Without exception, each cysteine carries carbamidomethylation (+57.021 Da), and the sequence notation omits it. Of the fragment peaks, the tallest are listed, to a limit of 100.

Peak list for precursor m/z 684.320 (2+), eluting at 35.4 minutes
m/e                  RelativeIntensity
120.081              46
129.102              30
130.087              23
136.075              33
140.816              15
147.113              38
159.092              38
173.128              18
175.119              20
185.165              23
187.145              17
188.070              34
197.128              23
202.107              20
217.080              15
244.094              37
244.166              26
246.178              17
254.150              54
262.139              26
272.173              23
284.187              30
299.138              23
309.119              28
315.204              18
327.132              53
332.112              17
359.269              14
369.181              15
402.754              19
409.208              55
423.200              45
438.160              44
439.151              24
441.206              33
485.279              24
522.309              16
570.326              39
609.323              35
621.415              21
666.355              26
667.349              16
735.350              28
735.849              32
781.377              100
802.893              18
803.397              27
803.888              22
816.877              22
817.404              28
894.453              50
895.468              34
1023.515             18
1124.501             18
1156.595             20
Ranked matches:
1. ENTEIGDSIFDK [0.99]
PTMs: none; Calculated mass: 1366.6252 Da; Protein: Phosphoglycerate kinase (PGK1, P00560); Taxon: Saccharomyces cerevisiae; Measured neutral mass: 1366.625 Da; Cleavage: one end was not made by the enzyme
Identified fragments: 120.081 is imm F, 129.102 is y1-H2O, 130.087 is y1-NH3, 147.113 is y1, 244.094 is b2, 262.139 is y2, 327.132 is b3-H2O, 409.208 is y3, 609.323 is y5, 781.377 is y7, 894.453 is y8, 1023.515 is y9

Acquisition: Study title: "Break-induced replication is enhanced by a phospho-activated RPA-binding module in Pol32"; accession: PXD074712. Species listed for the study: Escherichia coli and Saccharomyces cerevisiae. Recorded for this sample: material: recombinant Trx-Pol32 RBM (aa 248-264) fusion protein expressed in E. coli; treatment: in vitro kinase reaction with TAP-tagged Cdc5. Digestion protease: trypsin. Instrument: Orbitrap Exploris 480; fragmentation: HCD.